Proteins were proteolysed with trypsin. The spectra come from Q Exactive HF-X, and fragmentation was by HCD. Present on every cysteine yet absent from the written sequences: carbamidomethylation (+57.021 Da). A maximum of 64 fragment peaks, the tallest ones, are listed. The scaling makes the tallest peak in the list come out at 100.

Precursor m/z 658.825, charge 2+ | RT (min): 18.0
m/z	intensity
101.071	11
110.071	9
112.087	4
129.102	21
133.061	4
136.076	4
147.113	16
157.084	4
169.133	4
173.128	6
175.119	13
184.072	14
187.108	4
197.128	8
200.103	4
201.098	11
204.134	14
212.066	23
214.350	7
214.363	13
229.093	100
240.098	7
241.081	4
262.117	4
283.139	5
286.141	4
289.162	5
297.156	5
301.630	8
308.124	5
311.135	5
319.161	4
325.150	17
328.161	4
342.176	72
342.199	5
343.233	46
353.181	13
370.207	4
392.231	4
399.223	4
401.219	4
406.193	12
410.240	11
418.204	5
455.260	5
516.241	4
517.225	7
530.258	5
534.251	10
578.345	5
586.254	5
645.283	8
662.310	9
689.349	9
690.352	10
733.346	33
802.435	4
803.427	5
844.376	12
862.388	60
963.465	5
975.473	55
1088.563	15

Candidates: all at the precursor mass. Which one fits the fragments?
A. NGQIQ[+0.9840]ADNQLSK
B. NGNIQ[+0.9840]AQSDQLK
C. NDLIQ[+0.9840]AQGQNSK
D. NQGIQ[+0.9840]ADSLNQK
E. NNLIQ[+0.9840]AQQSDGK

E, which is NNLIQ[+0.9840]AQQSDGK.

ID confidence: 99%
Fragment annotation: 229.093: b2, 342.176: b3, 862.388: y8, 975.473: y9, 733.346: y7, 212.066: b2-NH3, 129.102: y1-H2O, 325.150: b3-NH3, 147.113: y1, 1088.563: y10, 204.134: y2, 844.376: y8-H2O, 406.193: y4, 201.098: a2, 101.071: Q immonium, 534.251: y5, 662.310: y6, 645.283: y6-NH3, 517.225: y5-NH3, 455.260: b4, 200.103: int. AQ, 328.161: int. AQQ, 319.161: y3, 187.108: y2-NH3, 516.241: y5-H2O